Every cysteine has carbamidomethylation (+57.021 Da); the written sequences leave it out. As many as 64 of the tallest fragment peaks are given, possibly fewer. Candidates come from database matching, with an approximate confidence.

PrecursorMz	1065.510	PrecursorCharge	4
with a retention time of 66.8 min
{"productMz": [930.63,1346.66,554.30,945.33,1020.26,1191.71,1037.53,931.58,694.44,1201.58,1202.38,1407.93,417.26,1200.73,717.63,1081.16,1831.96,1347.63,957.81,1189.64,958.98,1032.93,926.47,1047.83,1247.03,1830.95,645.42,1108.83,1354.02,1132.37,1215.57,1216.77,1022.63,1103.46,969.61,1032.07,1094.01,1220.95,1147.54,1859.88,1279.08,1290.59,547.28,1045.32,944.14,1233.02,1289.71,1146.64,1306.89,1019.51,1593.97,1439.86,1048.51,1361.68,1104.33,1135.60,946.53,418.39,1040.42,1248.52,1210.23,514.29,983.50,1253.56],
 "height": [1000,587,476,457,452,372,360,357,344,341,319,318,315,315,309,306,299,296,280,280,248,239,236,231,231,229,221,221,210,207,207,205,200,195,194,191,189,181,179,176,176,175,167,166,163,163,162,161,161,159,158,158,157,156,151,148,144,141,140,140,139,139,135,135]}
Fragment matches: y4 417.26, b6 547.28, y5 554.30, y12^2+ 645.42, b7 694.44, b9 926.47, y18^2+ 930.63, y8 945.33, y8 iso1 946.53, b10 983.50, b11-H2O 1022.63, y20^2+ 1037.53, b11 1040.42, y21^2+ 1081.16, y10 1103.46, y10 iso1 1104.33, y22^2+ 1146.64, y33^3+ 1189.64, b22-H2O^2+ 1191.71, b22^2+ 1200.73, y11-NH3 or y23^2+ 1215.57, y12 1289.71, y13 1346.66, y13 iso1 1347.63, b26^2+ 1407.93, b17 1830.95, b17 iso1 1831.96, y18 1859.88
ID: IAPGAHFTMGGLWVNYDHMSTIPGLFVGGEASNNYHGANR
Posterior probability: 0.99
Lower-ranked matches: nothing close
Molecular formula: C190H276N54O55S2 | Explained intensity: 53% | Backbone bonds with an ion: 17 of 39 | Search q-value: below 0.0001 | Protein match: Succinate dehydrogenase (sdhA, A0A9X5LTU8) | Position in protein: 409-448 | Neutral mass: 4258.011 Da

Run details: The specimen is from Cutibacterium granulosum DSM 20700. The proteins were cleaved with trypsin. Fragmentation by CID; spectra measured on Orbitrap Fusion Lumos. The fragment scans are low resolution (about ±0.5 m/z).